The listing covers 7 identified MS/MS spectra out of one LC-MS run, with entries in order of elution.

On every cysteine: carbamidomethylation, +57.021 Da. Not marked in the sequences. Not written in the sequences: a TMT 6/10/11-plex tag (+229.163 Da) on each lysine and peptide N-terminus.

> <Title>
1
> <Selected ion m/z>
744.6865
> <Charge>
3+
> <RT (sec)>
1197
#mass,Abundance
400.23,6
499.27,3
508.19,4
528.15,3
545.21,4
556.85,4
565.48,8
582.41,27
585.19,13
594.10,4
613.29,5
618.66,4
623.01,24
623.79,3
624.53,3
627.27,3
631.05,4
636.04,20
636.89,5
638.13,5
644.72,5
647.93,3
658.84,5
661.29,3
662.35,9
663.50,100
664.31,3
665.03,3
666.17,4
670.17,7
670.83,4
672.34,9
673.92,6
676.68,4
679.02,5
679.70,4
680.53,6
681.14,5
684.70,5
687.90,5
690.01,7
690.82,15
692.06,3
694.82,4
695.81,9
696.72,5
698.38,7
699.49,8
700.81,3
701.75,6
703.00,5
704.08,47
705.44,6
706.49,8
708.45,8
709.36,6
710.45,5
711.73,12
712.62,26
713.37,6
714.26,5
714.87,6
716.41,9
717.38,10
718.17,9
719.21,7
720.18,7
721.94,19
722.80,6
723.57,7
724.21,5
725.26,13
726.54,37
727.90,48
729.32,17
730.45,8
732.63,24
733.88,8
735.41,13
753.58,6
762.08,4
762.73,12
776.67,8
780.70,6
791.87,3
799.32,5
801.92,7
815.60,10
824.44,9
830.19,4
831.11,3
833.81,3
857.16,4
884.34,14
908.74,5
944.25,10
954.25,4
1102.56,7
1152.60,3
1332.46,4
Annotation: {"y6": 585.19, "y7 +S": 672.34, "y8 +G": 729.32, "y10 +SQ": 944.25, "y14": 1332.46, "y15++ +T": 717.38, "b4": 662.35, "b5 +H": 799.32, "b14++": 824.44, "y15-H2O++": 708.45, "b14-H2O++": 815.60, "y8 isotope": 730.45}
Hits:
1. TYPAHTDDGTSQGSPAGGQR (99%)
Cleavages seen: 7 of 19
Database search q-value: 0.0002

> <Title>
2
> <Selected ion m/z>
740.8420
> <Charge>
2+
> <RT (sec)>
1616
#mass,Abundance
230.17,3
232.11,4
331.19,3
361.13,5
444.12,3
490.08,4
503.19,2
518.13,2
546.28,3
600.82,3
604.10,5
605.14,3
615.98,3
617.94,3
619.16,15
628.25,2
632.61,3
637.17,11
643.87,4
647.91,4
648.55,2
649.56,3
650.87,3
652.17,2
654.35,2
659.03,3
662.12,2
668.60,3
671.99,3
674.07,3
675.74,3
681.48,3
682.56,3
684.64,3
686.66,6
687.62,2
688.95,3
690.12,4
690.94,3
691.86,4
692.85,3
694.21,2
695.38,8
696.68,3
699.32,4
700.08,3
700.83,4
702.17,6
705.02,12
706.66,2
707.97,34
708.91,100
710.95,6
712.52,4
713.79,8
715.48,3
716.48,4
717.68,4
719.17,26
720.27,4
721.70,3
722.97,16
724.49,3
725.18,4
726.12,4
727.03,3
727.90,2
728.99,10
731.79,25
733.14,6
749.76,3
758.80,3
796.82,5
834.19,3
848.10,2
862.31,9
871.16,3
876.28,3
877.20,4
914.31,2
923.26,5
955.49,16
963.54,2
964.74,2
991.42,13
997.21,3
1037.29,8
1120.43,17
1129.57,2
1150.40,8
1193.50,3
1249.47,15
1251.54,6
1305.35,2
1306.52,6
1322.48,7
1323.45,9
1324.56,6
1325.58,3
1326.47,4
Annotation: {"y2 +GR": 232.11, "y3 +E": 361.13, "y4 +E": 490.08, "y5 +E": 619.16, "y7 +EE": 877.20, "y8 +C": 1037.29, "y9 +L": 1150.40, "b1 +T": 331.19, "b5": 862.31, "b6 +E": 991.42, "b7 +E": 1120.43, "b8 +E": 1249.47, "b9 +G": 1306.52, "p-H2O++": 731.79}
Hits:
1. TLCEEEEEGR (99%)
Cleavages seen: 8 of 9
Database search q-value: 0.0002

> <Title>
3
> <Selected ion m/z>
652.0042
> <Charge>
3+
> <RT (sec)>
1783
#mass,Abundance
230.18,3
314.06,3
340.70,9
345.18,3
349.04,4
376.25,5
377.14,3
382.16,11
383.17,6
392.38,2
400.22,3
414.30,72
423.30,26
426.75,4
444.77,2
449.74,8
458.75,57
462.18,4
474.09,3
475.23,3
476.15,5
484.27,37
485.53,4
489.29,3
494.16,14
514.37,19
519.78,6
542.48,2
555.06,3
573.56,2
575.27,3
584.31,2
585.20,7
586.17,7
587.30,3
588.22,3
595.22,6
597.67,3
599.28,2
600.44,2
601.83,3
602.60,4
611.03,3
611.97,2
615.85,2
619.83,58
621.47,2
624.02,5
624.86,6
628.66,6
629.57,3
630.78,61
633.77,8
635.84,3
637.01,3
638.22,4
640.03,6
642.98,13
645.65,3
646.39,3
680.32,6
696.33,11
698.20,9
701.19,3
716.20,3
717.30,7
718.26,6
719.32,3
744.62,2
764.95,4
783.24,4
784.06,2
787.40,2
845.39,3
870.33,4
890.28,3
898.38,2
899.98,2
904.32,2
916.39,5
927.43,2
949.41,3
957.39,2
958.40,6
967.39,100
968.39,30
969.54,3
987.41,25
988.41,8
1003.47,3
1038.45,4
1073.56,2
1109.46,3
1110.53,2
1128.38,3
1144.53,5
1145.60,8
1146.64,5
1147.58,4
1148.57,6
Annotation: {"y5": 599.28, "y6 +P": 696.33, "y7 +S": 783.24, "y8 +S": 870.33, "y9 +P": 967.39, "y9++": 484.27, "y10 +A": 1038.45, "y11 +A": 1109.46, "b2 +AV": 400.22, "b3 +N": 514.37, "b5 +PS": 698.20, "b6 +M[Oxidation]": 845.39, "b6++": 423.30, "b7 +A": 916.39, "b7++": 458.75, "b8 +A": 987.41, "y12-H2O++": 619.83, "b2-H2O": 382.16, "b5-H2O": 680.32, "b7-H2O": 898.38, "b8++ or y4-H2O": 494.16, "y7 isotope": 784.06, "y9 isotope": 968.39, "b8 isotope": 988.41, "y11 isotope": 1110.53}
Hits:
1. AVNPSM[Oxidation]AAPSSPSLSHR (99%)
Cleavages seen: 10 of 16
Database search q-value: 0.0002

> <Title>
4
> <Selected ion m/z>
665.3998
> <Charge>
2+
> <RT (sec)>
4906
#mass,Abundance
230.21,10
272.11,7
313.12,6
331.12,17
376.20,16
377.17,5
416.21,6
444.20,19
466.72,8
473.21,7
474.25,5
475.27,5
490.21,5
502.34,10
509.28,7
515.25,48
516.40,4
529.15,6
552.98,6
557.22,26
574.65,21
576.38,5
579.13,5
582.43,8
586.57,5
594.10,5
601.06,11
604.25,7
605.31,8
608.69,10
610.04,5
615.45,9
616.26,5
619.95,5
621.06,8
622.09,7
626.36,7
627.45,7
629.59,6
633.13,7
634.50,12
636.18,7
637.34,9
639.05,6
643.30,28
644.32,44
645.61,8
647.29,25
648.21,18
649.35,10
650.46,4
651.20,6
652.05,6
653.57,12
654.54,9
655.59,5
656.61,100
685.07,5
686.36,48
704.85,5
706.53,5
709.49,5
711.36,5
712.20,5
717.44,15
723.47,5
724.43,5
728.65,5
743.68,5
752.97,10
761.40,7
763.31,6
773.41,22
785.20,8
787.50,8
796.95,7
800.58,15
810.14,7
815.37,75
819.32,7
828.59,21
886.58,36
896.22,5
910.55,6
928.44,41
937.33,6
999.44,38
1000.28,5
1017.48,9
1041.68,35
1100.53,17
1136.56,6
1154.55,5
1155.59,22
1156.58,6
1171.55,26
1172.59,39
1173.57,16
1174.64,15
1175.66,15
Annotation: {"y4": 515.25, "y5 +E": 644.32, "y6 +E": 773.41, "y7 +L": 886.58, "y8 +L": 999.44, "b1 +T": 331.12, "b2 +L": 444.20, "b3 +L": 557.22, "b4 +E": 686.36, "b5 +E": 815.37, "b6 +L": 928.44, "b7 +L": 1041.68, "b8 +N": 1155.59, "y2-NH3": 272.11, "y5-H2O": 626.36, "b6-H2O": 910.55, "a2": 416.21, "p-H2O++": 656.61, "y4 isotope": 516.40, "y8 isotope": 1000.28, "b8 isotope": 1156.58}
Hits:
1. TLLEELLNR (99%)
Cleavages seen: 8 of 8
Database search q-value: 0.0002
Organism: Sus scrofa

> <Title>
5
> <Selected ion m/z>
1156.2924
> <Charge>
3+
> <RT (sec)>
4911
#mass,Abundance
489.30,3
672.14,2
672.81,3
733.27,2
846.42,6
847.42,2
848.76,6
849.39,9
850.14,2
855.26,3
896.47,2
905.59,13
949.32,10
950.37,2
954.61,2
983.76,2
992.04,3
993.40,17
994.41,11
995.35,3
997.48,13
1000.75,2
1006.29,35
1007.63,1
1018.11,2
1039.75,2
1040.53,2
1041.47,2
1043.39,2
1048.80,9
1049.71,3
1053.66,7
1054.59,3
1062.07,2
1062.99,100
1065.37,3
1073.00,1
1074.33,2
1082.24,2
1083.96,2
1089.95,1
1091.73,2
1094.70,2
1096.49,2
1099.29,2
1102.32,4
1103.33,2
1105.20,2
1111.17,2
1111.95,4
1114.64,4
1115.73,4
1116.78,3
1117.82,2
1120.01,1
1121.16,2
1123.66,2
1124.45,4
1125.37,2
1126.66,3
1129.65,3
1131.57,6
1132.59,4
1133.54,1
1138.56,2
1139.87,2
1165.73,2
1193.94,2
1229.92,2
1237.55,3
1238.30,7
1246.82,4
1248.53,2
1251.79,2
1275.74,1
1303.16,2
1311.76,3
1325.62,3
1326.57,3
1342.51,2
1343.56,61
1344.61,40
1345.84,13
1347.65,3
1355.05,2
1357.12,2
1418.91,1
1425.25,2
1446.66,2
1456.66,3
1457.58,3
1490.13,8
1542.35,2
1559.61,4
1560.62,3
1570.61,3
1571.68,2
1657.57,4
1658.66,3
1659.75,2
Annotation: {"y2 +LK": 489.30, "y10": 1343.56, "y11 +I": 1456.66, "y15++": 954.61, "y21++": 1237.55, "b5": 846.42, "b6 +F": 993.40, "b13++": 849.39, "b14++ +L": 905.59, "b16++ +SN": 1006.29, "b17++ +I": 1062.99, "y10-H2O": 1325.62, "y6 or b15++": 949.32, "b16-NH3++ or b16-H2O++": 997.48, "b5 isotope": 847.42, "b6 isotope": 994.41, "y10 isotope": 1344.61, "y11 isotope": 1457.58}
Hits:
1. NFQNIFPPSATLHLSNIPPSISEEDLK (99%)
Cleavages seen: 8 of 26
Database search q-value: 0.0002
Organism: Sus scrofa

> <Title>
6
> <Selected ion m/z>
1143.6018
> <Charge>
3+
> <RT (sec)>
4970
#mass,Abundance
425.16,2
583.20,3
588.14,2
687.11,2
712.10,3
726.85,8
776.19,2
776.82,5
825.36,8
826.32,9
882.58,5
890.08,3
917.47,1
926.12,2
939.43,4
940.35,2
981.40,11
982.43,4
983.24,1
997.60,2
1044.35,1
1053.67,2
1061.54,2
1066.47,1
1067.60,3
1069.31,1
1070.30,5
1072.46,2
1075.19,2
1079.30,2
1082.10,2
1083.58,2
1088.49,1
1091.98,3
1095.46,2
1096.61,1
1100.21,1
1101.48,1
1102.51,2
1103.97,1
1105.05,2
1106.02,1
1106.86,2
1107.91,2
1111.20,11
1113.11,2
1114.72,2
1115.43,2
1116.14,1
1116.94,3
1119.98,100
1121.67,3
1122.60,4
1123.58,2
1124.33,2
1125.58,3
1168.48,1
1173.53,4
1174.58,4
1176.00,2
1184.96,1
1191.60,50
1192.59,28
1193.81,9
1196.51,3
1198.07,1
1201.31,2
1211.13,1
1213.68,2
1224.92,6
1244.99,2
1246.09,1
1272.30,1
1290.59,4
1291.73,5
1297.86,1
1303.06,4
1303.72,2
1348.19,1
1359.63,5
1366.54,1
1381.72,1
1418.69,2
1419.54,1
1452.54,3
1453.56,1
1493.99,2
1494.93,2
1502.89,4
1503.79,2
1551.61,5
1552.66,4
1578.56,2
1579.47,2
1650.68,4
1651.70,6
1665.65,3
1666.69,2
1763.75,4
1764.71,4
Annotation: {"y3 +SYR": 425.16, "y5 +GT": 583.20, "y6 +E": 712.10, "y7 +L": 825.36, "y9 +GV": 981.40, "y11 +PI": 1191.60, "y12 +V": 1290.59, "y13 +Q": 1418.69, "y15 +SC": 1665.65, "y16++ +L": 890.08, "y21++": 1116.94, "b6": 826.32, "b8 +LQ": 1067.60, "b9 +E": 1196.51, "b13": 1551.61, "b14 +V": 1650.68, "b15 +L": 1763.75, "b15++": 882.58, "b16++ +S": 926.12, "b19++ +CQV": 1119.98, "b27++": 1502.89, "y11-H2O": 1173.53, "y9 isotope": 982.43, "y11 isotope": 1192.59, "y13 isotope": 1419.54, "b13 isotope": 1552.66, "y15 isotope": 1666.69, "b15 isotope": 1764.71}
Hits:
1. VSPSPELQEGQAVVLSCQVPIGVLEGTSYR (99%)
Cleavages seen: 15 of 29
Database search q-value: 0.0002

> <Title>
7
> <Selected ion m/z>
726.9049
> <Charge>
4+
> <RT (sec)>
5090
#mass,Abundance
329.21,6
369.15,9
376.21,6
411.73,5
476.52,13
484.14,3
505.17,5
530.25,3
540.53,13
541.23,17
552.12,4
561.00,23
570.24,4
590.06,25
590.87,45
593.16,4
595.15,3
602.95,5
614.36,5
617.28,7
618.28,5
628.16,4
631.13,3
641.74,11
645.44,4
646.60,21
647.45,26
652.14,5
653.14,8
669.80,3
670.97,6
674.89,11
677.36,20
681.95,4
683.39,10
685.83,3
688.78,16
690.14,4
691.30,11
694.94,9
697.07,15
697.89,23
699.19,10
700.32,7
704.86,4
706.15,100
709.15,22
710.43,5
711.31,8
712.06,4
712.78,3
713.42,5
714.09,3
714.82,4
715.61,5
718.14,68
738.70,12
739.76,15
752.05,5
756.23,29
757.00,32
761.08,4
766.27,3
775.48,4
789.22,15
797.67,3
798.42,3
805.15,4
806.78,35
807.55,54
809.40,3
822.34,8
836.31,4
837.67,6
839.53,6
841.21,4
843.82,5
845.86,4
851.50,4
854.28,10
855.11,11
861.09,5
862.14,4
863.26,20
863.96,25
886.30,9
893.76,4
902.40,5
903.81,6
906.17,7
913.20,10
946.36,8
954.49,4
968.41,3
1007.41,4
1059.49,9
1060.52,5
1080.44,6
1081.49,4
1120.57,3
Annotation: {"y1 +K": 376.21, "y11++": 706.15, "y13++ +TT": 806.78, "y14++ +L": 863.96, "y15++ +V": 913.20, "b1 +V": 329.21, "b6": 822.34, "b8 +EE": 1080.44, "b5-H2O": 691.30, "b8 isotope": 1081.49}
Hits:
1. VPPEGLEEVLTTPEAVLTGHTEK (99%)
Cleavages seen: 7 of 22
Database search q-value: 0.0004

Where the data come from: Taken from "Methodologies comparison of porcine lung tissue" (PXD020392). Species: Sus scrofa domesticus. Sample conditions: material: lung tissue; tmt mix: control and hydrogen sulfide inhalation lung samples; fraction: fraction 4. Enzyme used for proteolysis: trypsin. Mass spectrometer Orbitrap Fusion Lumos, fragmentation CID. Low-resolution MS/MS; allow 0.5 m/z on fragment masses.